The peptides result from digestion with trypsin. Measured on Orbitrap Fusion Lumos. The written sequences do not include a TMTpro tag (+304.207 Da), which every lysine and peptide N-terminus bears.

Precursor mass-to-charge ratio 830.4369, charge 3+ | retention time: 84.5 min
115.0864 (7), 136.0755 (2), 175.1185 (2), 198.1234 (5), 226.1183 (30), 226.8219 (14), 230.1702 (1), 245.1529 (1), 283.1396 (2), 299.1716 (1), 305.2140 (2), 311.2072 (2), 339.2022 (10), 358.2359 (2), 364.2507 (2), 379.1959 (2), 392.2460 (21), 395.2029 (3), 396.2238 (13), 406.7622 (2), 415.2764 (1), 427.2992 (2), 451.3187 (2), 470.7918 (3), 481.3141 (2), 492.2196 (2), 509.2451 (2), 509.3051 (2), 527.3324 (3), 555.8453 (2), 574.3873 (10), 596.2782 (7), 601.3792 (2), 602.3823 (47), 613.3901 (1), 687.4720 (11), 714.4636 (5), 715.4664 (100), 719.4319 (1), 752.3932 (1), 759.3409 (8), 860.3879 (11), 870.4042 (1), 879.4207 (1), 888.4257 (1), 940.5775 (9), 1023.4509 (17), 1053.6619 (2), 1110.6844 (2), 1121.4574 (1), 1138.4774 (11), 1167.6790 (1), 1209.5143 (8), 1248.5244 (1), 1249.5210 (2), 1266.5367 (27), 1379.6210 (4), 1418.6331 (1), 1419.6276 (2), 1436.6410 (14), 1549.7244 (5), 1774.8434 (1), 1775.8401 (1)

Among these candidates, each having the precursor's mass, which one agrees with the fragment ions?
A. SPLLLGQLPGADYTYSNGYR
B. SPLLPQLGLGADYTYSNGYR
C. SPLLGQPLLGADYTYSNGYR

SPLLPQLGLGADYTYSNGYR, choice B.

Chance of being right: 0.99
Annotation:
136.0755  Y immonium
175.1185  y1+
198.1234  PQ-CO internal
226.1183  PQ internal
299.1716  QLG internal
305.2140  whole tag
339.2022  LPQ internal
364.2507  a1+
392.2460  b1+
395.2029  y3+
396.2238  PQLG internal
492.2196  y4-NH3+
509.2451  y4+
509.3051  PQLGL internal
574.3873  a3+
596.2782  y5+
602.3823  b3+
687.4720  a4+
715.4664  b4+
759.3409  y6+
860.3879  y7+
940.5775  b6+
1023.4509  y8+
1053.6619  b7+
1110.6844  b8+
1121.4574  y9-NH3+
1138.4774  y9+
1209.5143  y10+
1248.5244  y11-H2O+
1249.5210  y11-NH3+
1266.5367  y11+
1379.6210  y12+
1418.6331  y13-H2O+
1419.6276  y13-NH3+
1436.6410  y13+
1549.7244  y14+
1774.8434  y16+
1775.8401  y16+ 13C